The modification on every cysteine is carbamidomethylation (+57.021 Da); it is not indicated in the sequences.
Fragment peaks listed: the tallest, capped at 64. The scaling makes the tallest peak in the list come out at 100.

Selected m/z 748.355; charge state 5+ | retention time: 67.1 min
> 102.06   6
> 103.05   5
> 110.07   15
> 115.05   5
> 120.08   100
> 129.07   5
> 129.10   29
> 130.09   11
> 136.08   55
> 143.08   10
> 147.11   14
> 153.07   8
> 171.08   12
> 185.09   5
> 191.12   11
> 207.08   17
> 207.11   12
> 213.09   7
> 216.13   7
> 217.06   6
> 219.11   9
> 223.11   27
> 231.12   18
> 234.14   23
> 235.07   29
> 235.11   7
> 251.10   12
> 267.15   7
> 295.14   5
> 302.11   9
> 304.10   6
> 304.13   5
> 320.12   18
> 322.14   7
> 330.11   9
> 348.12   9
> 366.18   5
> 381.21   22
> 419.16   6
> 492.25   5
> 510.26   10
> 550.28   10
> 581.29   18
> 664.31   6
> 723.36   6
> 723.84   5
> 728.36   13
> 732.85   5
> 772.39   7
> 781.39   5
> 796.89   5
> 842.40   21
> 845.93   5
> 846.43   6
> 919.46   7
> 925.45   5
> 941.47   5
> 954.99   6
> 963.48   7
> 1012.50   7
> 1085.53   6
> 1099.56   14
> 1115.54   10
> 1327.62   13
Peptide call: M[+15.9949]SSYAFFVQTCREEHKKKHPDSSVNFAEFSK (very high, 99%)
Modified residues: oxidation on M1
Elemental formula: C165H245N45O51S2
Explained intensity: 77%
Bonds covered: 15 of 30
Neutral mass: 3736.739 Da
Fragment annotation:
147.11 y1
234.14 y2
381.21 y3
510.26 y4
581.29 y5
728.36 y6
842.40 y7
941.47 y8
1115.54 y10
1327.62 y12
664.31 y12^2
732.85 y13^2
796.89 y14^2
963.48 y24^3
1012.50 y25^3
235.07 b2
129.10 y1-H2O
130.09 y1-NH3
216.13 y2-H2O
492.25 y4-H2O
723.84 y13-H2O^2
171.08 b2-CH4SO
217.06 b2-H2O
304.10 b3-H2O
207.08 a2
185.09 PD-CO internal
191.12 AF-CO internal
207.11 YA-CO internal
213.09 PD internal
219.11 AF internal
223.11 SY-CO internal
235.11 YA internal
251.10 SY internal
267.15 FF-CO internal
295.14 FF internal
304.13 SYA-H2O internal
322.14 SYA internal
366.18 AFF internal
102.06 E immonium
110.07 H immonium
120.08 F immonium
136.08 Y immonium

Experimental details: The biological material was derived from Homo sapiens. Proteolytic enzyme: trypsin. The spectra were recorded with HCD fragmentation.